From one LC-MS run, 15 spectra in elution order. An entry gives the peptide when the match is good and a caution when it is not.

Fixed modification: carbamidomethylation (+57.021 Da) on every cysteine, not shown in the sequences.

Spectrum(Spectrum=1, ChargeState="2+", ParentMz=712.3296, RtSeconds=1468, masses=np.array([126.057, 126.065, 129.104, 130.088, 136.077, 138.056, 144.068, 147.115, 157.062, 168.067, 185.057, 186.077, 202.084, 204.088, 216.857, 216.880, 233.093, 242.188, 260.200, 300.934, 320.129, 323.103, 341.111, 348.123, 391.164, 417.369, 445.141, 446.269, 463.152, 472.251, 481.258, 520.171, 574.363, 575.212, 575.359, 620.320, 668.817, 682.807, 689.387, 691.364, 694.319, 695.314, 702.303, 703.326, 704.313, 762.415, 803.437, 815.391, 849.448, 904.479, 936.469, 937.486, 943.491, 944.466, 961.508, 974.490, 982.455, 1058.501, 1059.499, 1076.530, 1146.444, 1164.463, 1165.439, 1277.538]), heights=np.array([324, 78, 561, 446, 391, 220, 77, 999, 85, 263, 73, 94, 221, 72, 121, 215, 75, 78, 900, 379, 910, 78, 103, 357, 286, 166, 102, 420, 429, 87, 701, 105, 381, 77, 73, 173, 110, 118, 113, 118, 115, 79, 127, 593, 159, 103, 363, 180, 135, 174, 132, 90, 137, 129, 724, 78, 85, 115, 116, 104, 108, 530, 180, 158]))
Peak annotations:
mz,ion
147.115,y1
260.200,y2
446.269,y4
574.363,y5
689.387,y6
803.437,y7
904.479,y8
961.508,y9
481.258,y9(2+)
1076.530,y10
668.817,y12(2+)
185.057,b2
348.123,b3
463.152,b4
520.171,b5
1164.463,b11
1277.538,b12
129.104,y1-H2O
130.088,y1-NH3
242.188,y2-H2O
943.491,y9-H2O
944.466,y9-NH3
472.251,y9-H2O(2+)
1059.499,y10-NH3
445.141,b4-H2O
1146.444,b11-H2O
157.062,a2
320.129,a3
703.326,prec-H2O(2+)
136.077,immonium Y
Leading candidate: SN(-17.03)YDGTNDKGEIK
How sure: 55%

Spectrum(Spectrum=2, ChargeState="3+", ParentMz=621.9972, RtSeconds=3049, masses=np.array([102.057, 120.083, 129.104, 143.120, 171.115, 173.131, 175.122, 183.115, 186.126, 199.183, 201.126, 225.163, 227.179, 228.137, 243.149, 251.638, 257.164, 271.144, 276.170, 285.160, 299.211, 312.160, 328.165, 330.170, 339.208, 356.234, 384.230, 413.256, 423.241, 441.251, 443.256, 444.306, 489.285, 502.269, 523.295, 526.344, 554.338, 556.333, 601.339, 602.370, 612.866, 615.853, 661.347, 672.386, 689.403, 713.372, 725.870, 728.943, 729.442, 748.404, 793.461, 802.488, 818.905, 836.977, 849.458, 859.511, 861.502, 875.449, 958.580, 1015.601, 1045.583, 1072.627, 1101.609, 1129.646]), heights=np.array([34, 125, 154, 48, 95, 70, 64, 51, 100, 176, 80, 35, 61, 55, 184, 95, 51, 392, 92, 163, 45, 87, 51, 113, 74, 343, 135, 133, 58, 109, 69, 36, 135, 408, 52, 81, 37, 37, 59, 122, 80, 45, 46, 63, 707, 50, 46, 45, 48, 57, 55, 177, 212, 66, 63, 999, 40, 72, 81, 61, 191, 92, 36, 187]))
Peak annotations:
mz,ion
175.122,y1
1101.609,y10
661.347,y12(2+)
725.870,y13(2+)
818.905,y15(2+)
875.449,y16(2+)
227.179,b2
199.183,a2
102.057,immonium E
Leading candidate: ILGEEGYGDKIEDLVGR via the M+1 peak
How sure: 80%

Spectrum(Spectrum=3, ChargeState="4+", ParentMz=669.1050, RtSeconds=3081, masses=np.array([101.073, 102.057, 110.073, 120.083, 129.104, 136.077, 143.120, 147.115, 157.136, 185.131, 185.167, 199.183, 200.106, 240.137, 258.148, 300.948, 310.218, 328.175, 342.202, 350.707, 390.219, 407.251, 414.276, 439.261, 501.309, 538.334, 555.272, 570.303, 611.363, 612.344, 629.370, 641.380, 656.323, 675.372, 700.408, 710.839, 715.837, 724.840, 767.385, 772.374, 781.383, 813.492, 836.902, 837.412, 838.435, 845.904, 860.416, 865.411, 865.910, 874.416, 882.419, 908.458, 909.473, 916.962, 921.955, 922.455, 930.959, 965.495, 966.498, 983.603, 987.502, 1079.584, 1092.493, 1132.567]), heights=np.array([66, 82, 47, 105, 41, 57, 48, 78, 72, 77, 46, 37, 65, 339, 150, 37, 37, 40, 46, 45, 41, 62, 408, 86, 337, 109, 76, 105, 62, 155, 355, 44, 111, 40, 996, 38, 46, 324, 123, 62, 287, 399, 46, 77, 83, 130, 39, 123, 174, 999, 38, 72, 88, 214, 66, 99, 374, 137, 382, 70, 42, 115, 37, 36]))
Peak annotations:
mz,ion
147.115,y1
414.276,y4
501.309,y5
629.370,y6
700.408,y7
350.707,y7(2+)
813.492,y8
407.251,y8(2+)
983.603,y10
555.272,b6
656.323,b7
882.419,b9
1132.567,b11
724.840,b14(2+)
781.383,b15(2+)
845.904,b16(2+)
874.416,b17(2+)
930.959,b18(2+)
987.502,b19(2+)
129.104,y1-H2O
611.363,y6-H2O
612.344,y6-NH3
715.837,b14-H2O(2+)
772.374,b15-H2O(2+)
836.902,b16-H2O(2+)
865.411,b17-H2O(2+)
865.910,b17-NH3(2+)
921.955,b18-H2O(2+)
157.136,internal-IA-CO
185.131,internal-IA
200.106,internal-AQ
101.073,immonium Q
102.057,immonium E
110.073,immonium H
120.083,immonium F
922.455,b18-H2O(2+) iso1
Leading candidate: FGGGVHTPELHSDNLEGLIAQSPGIK
How sure: 99%
Elemental formula: C118H185N33O38
Mass error: +13.1 ppm
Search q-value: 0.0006

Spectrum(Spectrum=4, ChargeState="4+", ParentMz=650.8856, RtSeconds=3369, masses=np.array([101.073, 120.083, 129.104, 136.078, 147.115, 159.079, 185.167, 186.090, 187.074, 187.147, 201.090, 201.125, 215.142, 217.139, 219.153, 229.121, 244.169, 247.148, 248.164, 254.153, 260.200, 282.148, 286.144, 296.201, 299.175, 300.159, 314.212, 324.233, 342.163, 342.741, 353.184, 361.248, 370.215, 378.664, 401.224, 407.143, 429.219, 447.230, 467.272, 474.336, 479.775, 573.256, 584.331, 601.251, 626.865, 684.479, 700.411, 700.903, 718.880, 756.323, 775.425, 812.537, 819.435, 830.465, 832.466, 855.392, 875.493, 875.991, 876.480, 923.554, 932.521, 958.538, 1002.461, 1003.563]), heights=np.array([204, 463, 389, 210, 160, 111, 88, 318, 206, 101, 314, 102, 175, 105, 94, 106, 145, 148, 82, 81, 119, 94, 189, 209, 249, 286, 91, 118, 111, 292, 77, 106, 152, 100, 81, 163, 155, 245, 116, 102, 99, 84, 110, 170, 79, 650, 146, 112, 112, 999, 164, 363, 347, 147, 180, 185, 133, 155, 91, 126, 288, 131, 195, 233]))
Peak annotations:
mz,ion
147.115,y1
248.164,y2
361.248,y3
474.336,y4
684.479,y6
342.741,y6(2+)
812.537,y8
215.142,b2
314.212,b3
700.411,b12(2+)
467.272,b12(3+)
830.465,b14(2+)
129.104,y1-H2O
296.201,b3-H2O
187.147,a2
324.233,internal-PLL
101.073,immonium Q
120.083,immonium F
136.078,immonium Y
Leading candidate: LTVLKDDKELFPPYQGAPLLLTK via the M+1 peak
How sure: 90%
Elemental formula: C123H199N27O34
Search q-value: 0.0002
Protein: ABC transporter permease/substrate-binding protein (RAK27_00120, A0AAW9JP06)
Protein's organism: Carnobacterium maltaromaticum

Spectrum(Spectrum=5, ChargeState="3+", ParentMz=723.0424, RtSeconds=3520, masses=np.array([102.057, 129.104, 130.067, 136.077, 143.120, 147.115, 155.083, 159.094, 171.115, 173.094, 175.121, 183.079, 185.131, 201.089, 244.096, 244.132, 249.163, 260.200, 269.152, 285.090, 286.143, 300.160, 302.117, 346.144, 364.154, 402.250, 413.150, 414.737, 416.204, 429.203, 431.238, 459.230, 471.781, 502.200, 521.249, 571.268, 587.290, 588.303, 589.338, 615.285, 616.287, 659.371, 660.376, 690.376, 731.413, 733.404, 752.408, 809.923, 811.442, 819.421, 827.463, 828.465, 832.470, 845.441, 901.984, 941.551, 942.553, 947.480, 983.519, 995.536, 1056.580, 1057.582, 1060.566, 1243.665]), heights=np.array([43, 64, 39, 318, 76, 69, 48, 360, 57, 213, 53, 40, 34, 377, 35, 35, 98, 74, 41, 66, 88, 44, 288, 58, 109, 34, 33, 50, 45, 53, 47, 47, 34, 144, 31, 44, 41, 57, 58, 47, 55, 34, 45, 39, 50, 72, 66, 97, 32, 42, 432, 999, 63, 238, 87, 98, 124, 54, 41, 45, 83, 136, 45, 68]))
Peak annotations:
mz,ion
147.115,y1
260.200,y2
690.376,y6
819.421,y7
947.480,y8
1060.566,y9
752.408,y13(2+)
809.923,y14(2+)
845.441,y15(2+)
901.984,y16(2+)
983.519,y17(2+)
201.089,b2
364.154,b3
129.104,y1-H2O
183.079,b2-H2O
346.144,b3-H2O
459.230,b4-H2O
102.057,a1
173.094,a2
300.160,internal-IAD
136.077,immonium Y
Leading candidate: EAYIADSIDKIQESVDELK via the M+1 peak
How sure: 99%
Elemental formula: C94H152N22O36
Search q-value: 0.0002
Protein: GTP diphosphokinase (RAK27_05020, A0AAW9JR63)
Protein's organism: Carnobacterium maltaromaticum

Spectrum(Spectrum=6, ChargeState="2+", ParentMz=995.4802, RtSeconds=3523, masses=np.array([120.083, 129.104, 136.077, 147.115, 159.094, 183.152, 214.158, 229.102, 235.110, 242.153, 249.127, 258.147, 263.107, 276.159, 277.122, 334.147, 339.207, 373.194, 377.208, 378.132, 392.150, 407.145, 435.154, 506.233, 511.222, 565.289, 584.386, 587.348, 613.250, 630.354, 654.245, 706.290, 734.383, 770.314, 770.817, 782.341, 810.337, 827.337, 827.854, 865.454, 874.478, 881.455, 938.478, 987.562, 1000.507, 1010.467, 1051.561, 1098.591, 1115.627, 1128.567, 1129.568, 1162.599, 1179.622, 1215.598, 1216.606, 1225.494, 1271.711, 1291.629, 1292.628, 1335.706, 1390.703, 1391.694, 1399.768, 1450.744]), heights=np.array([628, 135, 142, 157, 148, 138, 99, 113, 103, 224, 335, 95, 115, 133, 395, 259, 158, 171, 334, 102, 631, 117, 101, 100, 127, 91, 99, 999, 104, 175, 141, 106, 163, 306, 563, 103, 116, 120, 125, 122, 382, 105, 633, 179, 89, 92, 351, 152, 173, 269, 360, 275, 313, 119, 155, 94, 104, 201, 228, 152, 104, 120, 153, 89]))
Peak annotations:
mz,ion
147.115,y1
276.159,y2
377.208,y3
587.348,y5
734.383,y6
881.455,y7
938.478,y8
1051.561,y9
1179.622,y10
1335.706,y12
1450.744,y13
277.122,b2
392.150,b3
654.245,b5
810.337,b7
129.104,y1-H2O
258.147,y2-H2O
874.478,y8-CH4SO
987.562,y9-CH4SO
1115.627,y10-CH4SO
1162.599,y10-NH3
1271.711,y12-CH4SO
249.127,a2
782.341,a7
214.158,internal-QL-CO
235.110,internal-DF-CO
242.153,internal-QL
263.107,internal-DF
378.132,internal-DFD
435.154,internal-DFDG
120.083,immonium F
Leading candidate: FEDFDGVQLGFM(+15.99)PLTEK via the M+1 peak
How sure: 99%
Elemental formula: C91H133N19O29S
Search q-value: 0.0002
Protein: VOC family protein (RAK27_09740, A0AAW9JZM9)
Protein's organism: Carnobacterium maltaromaticum

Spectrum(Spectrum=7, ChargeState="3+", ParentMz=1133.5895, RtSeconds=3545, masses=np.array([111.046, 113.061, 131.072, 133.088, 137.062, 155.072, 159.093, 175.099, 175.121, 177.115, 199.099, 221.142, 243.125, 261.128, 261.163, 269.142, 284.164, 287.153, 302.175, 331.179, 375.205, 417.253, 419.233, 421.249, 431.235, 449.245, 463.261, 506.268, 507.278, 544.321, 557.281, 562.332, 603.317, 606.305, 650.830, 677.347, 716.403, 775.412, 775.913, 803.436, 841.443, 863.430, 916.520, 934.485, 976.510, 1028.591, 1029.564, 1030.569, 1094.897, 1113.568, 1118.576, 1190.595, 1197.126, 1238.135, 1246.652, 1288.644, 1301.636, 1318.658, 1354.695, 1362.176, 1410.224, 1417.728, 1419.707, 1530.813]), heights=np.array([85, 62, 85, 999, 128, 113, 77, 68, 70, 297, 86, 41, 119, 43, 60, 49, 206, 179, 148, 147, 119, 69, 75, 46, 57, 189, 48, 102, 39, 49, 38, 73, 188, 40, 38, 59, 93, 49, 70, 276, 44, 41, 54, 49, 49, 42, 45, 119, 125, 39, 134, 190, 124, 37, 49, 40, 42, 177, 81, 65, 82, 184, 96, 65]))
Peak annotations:
mz,ion
175.121,y1
417.253,y3
603.317,y5
716.403,y6
803.436,y7
916.520,y8
1030.569,y9
1190.595,y10
1318.658,y11
1417.728,y12
1530.813,y13
1197.126,y21(2+)
1246.652,y22(2+)
1354.695,y24(2+)
302.175,b3
449.245,b4
562.332,b5
841.443,b16(2+)
934.485,b17(2+)
507.278,y9-NH3(2+)
1301.636,y11-NH3
650.830,y11-H2O(2+)
1238.135,y22-NH3(2+)
1410.224,y25-NH3(2+)
284.164,b3-H2O
431.235,b4-H2O
544.321,b5-H2O
421.249,a4
261.163,internal-IF
606.305,internal-PAHTQA
159.093,immonium W
Leading candidate: STIFIQSEVPAHTQAAWIVQCNISLGELER via the M+1 peak
How sure: 98%
Elemental formula: C150H237N41O47S
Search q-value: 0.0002
Protein: Tryptophan--tRNA ligase (trpS, A0AAW9K864)
Protein's organism: Carnobacterium maltaromaticum

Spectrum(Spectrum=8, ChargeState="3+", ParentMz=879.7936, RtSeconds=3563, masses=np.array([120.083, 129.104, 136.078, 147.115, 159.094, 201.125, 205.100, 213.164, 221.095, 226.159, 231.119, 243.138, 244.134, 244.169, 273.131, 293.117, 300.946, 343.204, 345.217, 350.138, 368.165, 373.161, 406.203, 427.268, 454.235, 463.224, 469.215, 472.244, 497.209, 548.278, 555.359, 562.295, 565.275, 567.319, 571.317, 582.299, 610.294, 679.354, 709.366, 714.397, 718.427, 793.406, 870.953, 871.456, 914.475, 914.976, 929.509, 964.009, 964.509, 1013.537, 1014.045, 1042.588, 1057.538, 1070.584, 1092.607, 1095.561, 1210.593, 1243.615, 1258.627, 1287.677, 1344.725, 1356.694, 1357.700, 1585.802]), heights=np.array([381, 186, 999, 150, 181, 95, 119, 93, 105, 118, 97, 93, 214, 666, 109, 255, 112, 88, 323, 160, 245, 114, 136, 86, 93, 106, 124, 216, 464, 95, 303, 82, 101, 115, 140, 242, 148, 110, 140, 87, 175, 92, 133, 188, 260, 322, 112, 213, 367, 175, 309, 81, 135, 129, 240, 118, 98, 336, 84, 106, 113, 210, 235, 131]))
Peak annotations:
mz,ion
147.115,y1
244.169,y2
345.217,y3
555.359,y5
718.427,y6
1057.538,y9
1243.615,y11
1356.694,y12
870.953,y16(2+)
914.475,y17(2+)
964.009,y18(2+)
1013.537,y19(2+)
205.100,b2
368.165,b3
497.209,b4
610.294,b5
709.366,b6
129.104,y1-H2O
226.159,y2-H2O
469.215,a4
582.299,a5
213.164,internal-IV
221.095,internal-GY
243.138,internal-EI
244.134,internal-VSG
293.117,internal-YE
343.204,internal-VVSG
350.138,internal-GYE
406.203,internal-YEI
463.224,internal-GYEI
120.083,immonium F
136.078,immonium Y
871.456,y16(2+) iso1
914.976,y17(2+) iso1
964.509,y18(2+) iso1
1014.045,y19(2+) iso1
1357.700,y12 iso1
Leading candidate: FGYEIVVSGVEVIGESHDYPITPK via the M+2 peak
How sure: 99%
Elemental formula: C122H183N27O38
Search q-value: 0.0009
Protein: Asparagine--tRNA ligase (asnS, A0AAW9KA48)
Protein's organism: Carnobacterium maltaromaticum

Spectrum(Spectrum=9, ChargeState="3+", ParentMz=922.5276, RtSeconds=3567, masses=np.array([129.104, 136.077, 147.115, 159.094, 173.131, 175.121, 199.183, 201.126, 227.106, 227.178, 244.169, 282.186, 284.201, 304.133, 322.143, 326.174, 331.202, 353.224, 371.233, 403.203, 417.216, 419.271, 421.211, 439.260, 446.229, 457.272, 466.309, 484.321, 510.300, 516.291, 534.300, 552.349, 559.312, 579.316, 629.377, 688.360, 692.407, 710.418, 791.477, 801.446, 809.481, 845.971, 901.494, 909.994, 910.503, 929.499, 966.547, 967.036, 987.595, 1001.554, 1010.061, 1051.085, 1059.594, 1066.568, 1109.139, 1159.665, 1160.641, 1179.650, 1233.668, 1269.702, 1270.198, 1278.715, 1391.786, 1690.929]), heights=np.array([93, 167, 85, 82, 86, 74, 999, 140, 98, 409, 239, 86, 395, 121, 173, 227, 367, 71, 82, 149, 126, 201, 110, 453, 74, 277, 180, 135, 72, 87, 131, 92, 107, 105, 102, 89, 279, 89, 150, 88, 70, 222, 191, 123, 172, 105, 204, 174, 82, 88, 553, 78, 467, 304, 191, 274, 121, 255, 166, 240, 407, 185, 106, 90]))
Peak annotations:
mz,ion
147.115,y1
244.169,y2
331.202,y3
446.229,y4
559.312,y5
688.360,y6
801.446,y7
929.499,y8
1066.568,y9
1179.650,y10
1278.715,y11
1690.929,y15
845.971,y15(2+)
909.994,y16(2+)
966.547,y17(2+)
1010.061,y18(2+)
1059.594,y19(2+)
1109.139,y20(2+)
1269.702,y23(2+)
227.178,b2
284.201,b3
129.104,y1-H2O
901.494,y16-NH3(2+)
1001.554,y18-NH3(2+)
1051.085,y19-NH3(2+)
629.377,b6-H2O
199.183,a2
173.131,internal-TV-CO
201.126,internal-TV
304.133,internal-GYT-H2O
322.143,internal-GYT
421.211,internal-GYTV
136.077,immonium Y
910.503,y16(2+) iso1
1270.198,y23(2+) iso1
Leading candidate: LIGYTVVSLQGNQLVIHQLELDSPK via the M+1 peak
How sure: 99%
Elemental formula: C125H206N32O38
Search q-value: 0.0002
Protein: GNAT family N-acetyltransferase (RAK27_01105, A0AAW9JL34)
Protein's organism: Carnobacterium maltaromaticum

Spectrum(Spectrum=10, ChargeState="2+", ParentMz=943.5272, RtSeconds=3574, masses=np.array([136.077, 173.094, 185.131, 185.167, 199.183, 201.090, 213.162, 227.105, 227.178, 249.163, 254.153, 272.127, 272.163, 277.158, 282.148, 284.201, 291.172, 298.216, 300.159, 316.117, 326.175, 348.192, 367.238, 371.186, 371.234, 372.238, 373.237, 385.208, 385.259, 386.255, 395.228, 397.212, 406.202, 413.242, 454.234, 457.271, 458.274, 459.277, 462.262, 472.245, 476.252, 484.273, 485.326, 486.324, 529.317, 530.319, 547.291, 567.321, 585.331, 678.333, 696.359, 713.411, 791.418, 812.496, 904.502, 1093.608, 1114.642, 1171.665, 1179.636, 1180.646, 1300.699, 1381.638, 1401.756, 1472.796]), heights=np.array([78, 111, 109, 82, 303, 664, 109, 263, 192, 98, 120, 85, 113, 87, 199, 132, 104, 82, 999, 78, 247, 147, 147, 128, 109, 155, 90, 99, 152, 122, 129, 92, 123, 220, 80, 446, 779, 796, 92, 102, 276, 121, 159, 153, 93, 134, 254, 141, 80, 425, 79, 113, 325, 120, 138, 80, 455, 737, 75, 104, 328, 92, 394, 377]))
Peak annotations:
mz,ion
291.172,y3
348.192,y4
476.252,y6
547.291,y7
678.333,y8
791.418,y9
904.502,y10
1114.642,y12
1171.665,y13
1300.699,y14
1401.756,y15
1472.796,y16
201.090,b2
300.159,b3
413.242,b4
585.331,b6
282.148,b3-H2O
567.321,b6-H2O
696.359,b7-H2O
173.094,a2
272.163,a3
185.131,internal-IA
185.167,internal-VI-CO
199.183,internal-LL-CO
213.162,internal-VI
227.178,internal-LL
284.201,internal-AVI
397.212,internal-EGPL
Leading candidate: EAVIATEGPLLIMAGAGSGK via the M+1 peak
How sure: 99%
Elemental formula: C82H141N21O27S
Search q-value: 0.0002
Protein: ATP-dependent DNA helicase (pcrA, A0AAW9K382)
Protein's organism: Carnobacterium maltaromaticum

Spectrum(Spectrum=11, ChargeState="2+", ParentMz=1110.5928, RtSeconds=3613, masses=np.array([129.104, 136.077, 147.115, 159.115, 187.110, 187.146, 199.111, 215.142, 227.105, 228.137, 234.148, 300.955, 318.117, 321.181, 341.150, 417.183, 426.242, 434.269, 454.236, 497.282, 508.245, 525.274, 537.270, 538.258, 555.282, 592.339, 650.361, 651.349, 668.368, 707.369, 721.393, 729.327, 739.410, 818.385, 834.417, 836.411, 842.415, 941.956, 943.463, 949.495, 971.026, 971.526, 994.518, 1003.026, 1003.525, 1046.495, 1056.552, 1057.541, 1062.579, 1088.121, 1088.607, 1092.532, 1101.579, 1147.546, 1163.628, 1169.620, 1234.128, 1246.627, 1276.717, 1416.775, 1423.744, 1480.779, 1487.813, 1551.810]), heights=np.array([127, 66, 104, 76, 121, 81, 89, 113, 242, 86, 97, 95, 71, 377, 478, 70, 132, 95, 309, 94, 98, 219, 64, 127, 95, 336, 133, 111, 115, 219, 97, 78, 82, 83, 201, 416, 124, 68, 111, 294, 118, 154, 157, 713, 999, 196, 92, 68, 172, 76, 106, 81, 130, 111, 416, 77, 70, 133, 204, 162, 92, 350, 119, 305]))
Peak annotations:
mz,ion
147.115,y1
234.148,y2
321.181,y3
434.269,y4
592.339,y6
707.369,y7
836.411,y8
949.495,y9
1062.579,y10
1163.628,y11
1276.717,y12
1423.744,y13
1480.779,y14
1551.810,y15
1003.026,y19(2+)
215.142,b2
555.282,b5
668.368,b6
739.410,b7
943.463,b9
1056.552,b10
129.104,y1-H2O
1416.775,y14-CH4SO
1487.813,y15-CH4SO
971.026,y19-CH4SO(2+)
994.518,y19-NH3(2+)
537.270,b5-H2O
538.258,b5-NH3
650.361,b6-H2O
651.349,b6-NH3
721.393,b7-H2O
187.146,a2
1101.579,prec-NH3(2+)
199.111,internal-TP
227.105,internal-PE
228.137,internal-NL
341.150,internal-PEN
454.236,internal-PENL
525.274,internal-PENLA
971.526,y19-CH4SO(2+) iso1
1003.525,y19(2+) iso1
Leading candidate: LTPENLAGM(+15.99)ITLIEDGTISSK via the M+1 peak
How sure: 99%
Elemental formula: C95H163N23O35S
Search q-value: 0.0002
Protein: Aspartyl/glutamyl-tRNA(Asn/Gln) amidotransferase subunit B (gatB, A0AAW9JTS0)
Protein's organism: Carnobacterium maltaromaticum

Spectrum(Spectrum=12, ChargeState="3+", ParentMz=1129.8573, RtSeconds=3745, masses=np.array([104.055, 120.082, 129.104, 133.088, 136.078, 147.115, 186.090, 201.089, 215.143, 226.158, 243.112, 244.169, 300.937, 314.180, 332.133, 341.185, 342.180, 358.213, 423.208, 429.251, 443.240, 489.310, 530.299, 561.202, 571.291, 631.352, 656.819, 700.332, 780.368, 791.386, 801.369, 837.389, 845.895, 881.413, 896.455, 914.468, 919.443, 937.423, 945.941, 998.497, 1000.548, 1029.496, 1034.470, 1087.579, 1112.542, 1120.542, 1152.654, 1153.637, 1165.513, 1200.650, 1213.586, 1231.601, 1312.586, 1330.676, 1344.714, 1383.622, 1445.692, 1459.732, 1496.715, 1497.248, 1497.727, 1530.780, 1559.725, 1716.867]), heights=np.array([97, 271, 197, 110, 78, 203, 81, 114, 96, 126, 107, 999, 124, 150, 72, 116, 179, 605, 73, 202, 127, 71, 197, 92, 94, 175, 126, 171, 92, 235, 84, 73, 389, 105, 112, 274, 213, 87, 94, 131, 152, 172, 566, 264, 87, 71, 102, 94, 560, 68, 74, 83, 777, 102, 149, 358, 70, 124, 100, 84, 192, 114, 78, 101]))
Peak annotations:
mz,ion
147.115,y1
244.169,y2
358.213,y3
429.251,y4
530.299,y5
631.352,y6
791.386,y7
919.443,y8
1034.470,y9
1165.513,y10
1312.586,y11
1383.622,y12
1496.715,y13
186.090,b2
243.112,b3
342.180,b4
571.291,b6
700.332,b7
914.468,b9
1029.496,b10
1231.601,b12
1330.676,b13
1445.692,b14
1559.725,b15
129.104,y1-H2O
226.158,y2-H2O
341.185,y3-NH3
896.455,b9-H2O
1112.542,b11-H2O
1213.586,b12-H2O
201.089,internal-AE
215.143,internal-TL
332.133,internal-MAE
104.055,immonium M
120.082,immonium F
1497.727,y13 iso1
Leading candidate: GQGVTQETLDTTVDNMAELAFMDQCTTANPK via the M+1 peak
How sure: 99%
Elemental formula: C139H224N38O54S3
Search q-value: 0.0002
Protein: Aldehyde-alcohol dehydrogenase (adhE, A0AAW9JXB7)
Protein's organism: Carnobacterium maltaromaticum

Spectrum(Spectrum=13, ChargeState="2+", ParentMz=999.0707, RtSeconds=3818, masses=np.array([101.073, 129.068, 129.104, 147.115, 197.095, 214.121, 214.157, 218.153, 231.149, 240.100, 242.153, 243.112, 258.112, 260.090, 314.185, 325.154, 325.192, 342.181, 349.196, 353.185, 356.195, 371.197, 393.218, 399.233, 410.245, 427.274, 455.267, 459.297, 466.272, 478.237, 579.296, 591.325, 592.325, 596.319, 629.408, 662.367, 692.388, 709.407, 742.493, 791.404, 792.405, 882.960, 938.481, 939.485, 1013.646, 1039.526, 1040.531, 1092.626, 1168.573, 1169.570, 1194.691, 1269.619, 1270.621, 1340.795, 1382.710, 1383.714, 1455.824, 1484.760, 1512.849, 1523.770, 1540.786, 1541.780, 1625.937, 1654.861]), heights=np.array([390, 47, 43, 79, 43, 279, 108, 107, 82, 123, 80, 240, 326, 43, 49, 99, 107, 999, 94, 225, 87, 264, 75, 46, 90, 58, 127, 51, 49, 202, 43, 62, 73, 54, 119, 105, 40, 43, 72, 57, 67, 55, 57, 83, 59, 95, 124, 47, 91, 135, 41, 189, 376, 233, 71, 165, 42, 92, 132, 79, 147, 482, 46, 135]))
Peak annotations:
mz,ion
147.115,y1
218.153,y2
459.297,y4
629.408,y6
742.493,y7
1013.646,y10
1340.795,y13
1455.824,y14
1512.849,y15
1625.937,y16
258.112,b2
371.197,b3
129.104,y1-H2O
240.100,b2-H2O
353.185,b3-H2O
466.272,b4-H2O
101.073,immonium Q
Leading candidate: EQIIGDPTESAIIGLLQAK via the M+1 peak
How sure: 99%
Elemental formula: C88H150N22O30
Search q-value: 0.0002
Protein: P-type Ca(2+) transporter (RAK27_07085, A0AAW9K1W7)
Protein's organism: Carnobacterium maltaromaticum

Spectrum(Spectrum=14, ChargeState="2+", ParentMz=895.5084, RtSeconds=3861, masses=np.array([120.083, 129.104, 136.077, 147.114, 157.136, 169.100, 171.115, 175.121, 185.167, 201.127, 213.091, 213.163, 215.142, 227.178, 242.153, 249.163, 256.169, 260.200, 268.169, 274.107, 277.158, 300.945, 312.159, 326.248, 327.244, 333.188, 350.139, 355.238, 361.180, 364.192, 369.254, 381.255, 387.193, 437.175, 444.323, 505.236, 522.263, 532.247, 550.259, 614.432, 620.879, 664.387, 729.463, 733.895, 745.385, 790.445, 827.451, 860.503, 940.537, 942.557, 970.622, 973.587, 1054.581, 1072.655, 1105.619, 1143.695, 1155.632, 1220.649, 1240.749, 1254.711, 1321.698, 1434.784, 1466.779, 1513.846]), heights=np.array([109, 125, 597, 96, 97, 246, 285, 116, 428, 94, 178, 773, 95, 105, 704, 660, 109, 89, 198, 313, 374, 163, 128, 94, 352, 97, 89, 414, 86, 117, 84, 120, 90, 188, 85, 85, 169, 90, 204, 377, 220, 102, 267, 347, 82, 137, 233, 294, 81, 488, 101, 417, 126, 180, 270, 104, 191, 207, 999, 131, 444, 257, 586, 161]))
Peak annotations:
mz,ion
147.114,y1
260.200,y2
444.323,y4
614.432,y6
729.463,y7
860.503,y8
973.587,y9
1072.655,y10
1143.695,y11
1240.749,y12
620.879,y12(2+)
1513.846,y15
277.158,b2
364.192,b3
550.259,b5
129.104,y1-H2O
532.247,b5-H2O
249.163,a2
522.263,a5
242.153,internal-GIA
268.169,internal-PAV
274.107,internal-SGE
355.238,internal-GIAL
381.255,internal-PAVL
387.193,internal-LSGE
136.077,immonium Y
Leading candidate: YLSGEPAVLMN(+0.98)GIALLK
How sure: 99%
Elemental formula: C82H136N18O24S
Mass error: +18.3 ppm
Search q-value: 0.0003
Protein: Pitrilysin family protein (RAK27_06505, A0AAW9K1V1)
Protein's organism: Carnobacterium maltaromaticum

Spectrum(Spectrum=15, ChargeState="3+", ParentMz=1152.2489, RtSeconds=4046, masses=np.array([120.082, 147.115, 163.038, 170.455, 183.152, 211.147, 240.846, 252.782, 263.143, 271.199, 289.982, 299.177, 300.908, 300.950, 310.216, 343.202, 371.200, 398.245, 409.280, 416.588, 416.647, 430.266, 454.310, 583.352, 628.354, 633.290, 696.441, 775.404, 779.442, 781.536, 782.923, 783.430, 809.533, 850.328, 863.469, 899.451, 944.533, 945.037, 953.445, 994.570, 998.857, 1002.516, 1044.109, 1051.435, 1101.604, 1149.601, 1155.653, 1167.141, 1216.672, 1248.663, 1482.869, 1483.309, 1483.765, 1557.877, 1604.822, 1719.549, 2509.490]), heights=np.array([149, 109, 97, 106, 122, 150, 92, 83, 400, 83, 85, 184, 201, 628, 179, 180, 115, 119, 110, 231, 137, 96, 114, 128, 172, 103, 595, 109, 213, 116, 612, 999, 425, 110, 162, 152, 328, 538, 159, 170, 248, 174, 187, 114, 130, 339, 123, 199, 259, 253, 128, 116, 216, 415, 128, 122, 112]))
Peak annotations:
mz,ion
147.115,y1
775.404,y7
1002.516,y9
1149.601,y10
1248.663,y11
1557.877,y14
779.442,y14(2+)
299.177,b3
398.245,b4
899.451,b9-H2O
120.082,immonium F
Leading candidate: GLQVMDTTASSLSM(+15.99)DNDIPLVVFNLNETGNIK via the M+2 peak
How sure: 40%
Alternatives: GLQVM(+15.99)DTTASSLSMDN(+0.98)DIPLVVFNLNETGNIK via the M+1 peak (prob. 30%); GLQVM(+15.99)DTTASSLSMDNDIPLVVFNLNETGNIK via the M+2 peak (prob. 20%)
Protein: Uridylate kinase (pyrH, A0AAW9JWX0)
Protein's organism: Carnobacterium maltaromaticum

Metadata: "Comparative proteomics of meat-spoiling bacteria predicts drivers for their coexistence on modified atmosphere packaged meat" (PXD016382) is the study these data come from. Sample details: material: bacterial cells; medium: meat simulation medium; time: exponential growth phase. Enzyme used for proteolysis: trypsin. MS2 spectra: HCD, acquired on Q Exactive HF-X.